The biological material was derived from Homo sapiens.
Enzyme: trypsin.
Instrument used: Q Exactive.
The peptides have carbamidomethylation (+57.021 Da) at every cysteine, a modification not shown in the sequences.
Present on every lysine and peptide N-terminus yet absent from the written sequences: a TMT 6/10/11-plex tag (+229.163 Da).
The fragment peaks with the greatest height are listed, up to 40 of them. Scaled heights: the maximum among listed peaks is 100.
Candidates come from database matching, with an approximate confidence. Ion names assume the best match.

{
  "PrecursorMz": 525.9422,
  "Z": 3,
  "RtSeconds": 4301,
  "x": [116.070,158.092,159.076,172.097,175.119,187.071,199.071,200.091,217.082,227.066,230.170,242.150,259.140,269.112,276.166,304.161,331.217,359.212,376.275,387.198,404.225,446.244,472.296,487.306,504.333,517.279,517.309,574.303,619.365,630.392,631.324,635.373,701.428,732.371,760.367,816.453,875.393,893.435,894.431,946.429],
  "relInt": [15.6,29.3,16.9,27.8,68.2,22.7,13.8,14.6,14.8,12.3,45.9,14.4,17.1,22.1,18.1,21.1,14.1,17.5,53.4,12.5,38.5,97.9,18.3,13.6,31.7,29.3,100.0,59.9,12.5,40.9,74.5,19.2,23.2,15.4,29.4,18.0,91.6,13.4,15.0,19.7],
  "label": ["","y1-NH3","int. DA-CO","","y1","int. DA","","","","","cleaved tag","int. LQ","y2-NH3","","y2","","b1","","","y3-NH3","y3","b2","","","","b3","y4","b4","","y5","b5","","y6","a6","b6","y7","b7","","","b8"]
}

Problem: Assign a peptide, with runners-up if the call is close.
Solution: TDAGGEDAILQTR - confident, 99%

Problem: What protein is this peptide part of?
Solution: Ubiquitin-like-conjugating enzyme ATG3 (ATG3, Q9NT62), residues 186 to 198.

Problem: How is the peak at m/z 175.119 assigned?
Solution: The ion at m/z 175.119 is y1, corresponding to the last residue (R), charge 1+.

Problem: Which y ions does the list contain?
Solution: y1, y2, y3, y4, y5, y6 and y7.

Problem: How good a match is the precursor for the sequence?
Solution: The error is -3.5 ppm, given a calculated m/z of 525.9440.